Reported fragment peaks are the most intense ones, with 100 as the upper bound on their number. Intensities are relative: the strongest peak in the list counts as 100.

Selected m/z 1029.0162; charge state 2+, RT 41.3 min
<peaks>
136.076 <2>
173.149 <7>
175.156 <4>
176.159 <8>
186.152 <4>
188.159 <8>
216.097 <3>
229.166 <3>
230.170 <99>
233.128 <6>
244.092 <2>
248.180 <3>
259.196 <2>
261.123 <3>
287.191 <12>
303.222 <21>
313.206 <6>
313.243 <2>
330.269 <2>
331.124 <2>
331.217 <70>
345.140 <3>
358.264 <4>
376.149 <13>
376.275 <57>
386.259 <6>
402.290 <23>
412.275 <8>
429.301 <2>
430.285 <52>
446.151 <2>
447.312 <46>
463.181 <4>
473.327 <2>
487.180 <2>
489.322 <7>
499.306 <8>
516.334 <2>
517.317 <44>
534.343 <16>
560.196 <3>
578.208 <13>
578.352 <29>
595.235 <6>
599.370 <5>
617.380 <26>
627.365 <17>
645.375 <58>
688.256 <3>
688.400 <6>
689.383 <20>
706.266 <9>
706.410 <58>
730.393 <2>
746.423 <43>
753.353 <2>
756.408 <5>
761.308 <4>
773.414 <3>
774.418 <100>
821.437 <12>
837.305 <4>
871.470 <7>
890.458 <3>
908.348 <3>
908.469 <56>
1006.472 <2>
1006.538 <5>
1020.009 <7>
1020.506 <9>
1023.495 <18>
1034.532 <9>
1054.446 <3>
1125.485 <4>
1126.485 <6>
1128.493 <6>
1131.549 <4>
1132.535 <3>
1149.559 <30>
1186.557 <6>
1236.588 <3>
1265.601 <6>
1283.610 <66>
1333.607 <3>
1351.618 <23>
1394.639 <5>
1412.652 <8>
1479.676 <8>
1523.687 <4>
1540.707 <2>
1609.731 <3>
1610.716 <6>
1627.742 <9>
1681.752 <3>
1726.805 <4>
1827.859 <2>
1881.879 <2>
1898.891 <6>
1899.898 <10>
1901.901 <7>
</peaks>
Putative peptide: (tmt)-TVSQEPYDSDQMAK(tmt) (confident)
Mods: a TMT 6/10/11-plex tag on the N-terminus and a TMT 6/10/11-plex tag on K14; Calculated monoisotopic mass: 2056.0189 Da; Intensity explained: 87%; Backbone bonds with an ion: 13 of 13; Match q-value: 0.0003; Protein's organism: Drosophila melanogaster; Observed mass: 2056.018 Da
Assigned peaks:
136.076 → Y immonium
216.097 → int SQ
230.170 → whole tag
233.128 → int PY-CO
244.092 → int DQ
261.123 → int PY
303.222 → a1
331.124 → int SDQ
331.217 → b1
345.140 → int SQE
358.264 → y1-H2O
376.149 → int PYD
376.275 → y1
402.290 → a2
412.275 → b2-H2O
429.301 → y2-H2O
430.285 → b2
446.151 → int DSDQ
447.312 → y2
463.181 → int PYDS
489.322 → a3
499.306 → b3-H2O
517.317 → b3
578.208 → int PYDSD
578.352 → y3
617.380 → a4
627.365 → b4-H2O
645.375 → b4
688.400 → y4-H2O
689.383 → y4-NH3
706.266 → int PYDSDQ
706.410 → y4
746.423 → a5
756.408 → b5-H2O
774.418 → b5
821.437 → y5
871.470 → b6
890.458 → y6-H2O
908.469 → y6
1006.472 → y7-NH3
1006.538 → a7
1020.009 → prec-H2O++
1020.506 → prec-NH3++
1023.495 → y7
1034.532 → b7
1131.549 → b8-H2O
1132.535 → b8-NH3
1149.559 → b8
1186.557 → y8
1236.588 → b9
1265.601 → y9-H2O
1283.610 → y9
1333.607 → b10-H2O
1351.618 → b10
1394.639 → y10-H2O
1412.652 → y10
1479.676 → b11
1523.687 → y11-NH3
1540.707 → y11
1609.731 → y12-H2O
1610.716 → b12
1627.742 → y12
1681.752 → b13
1726.805 → y13

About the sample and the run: This sample is of Drosophila melanogaster origin. Conditions of this sample: run type: fraction series; strain: w1118; material: thorax (skeletal muscle), male; mixed conditions: age 1 week and 8 weeks; fraction: 3. Digestion: trypsin. Acquisition details: instrument Orbitrap Fusion, fragmentation HCD.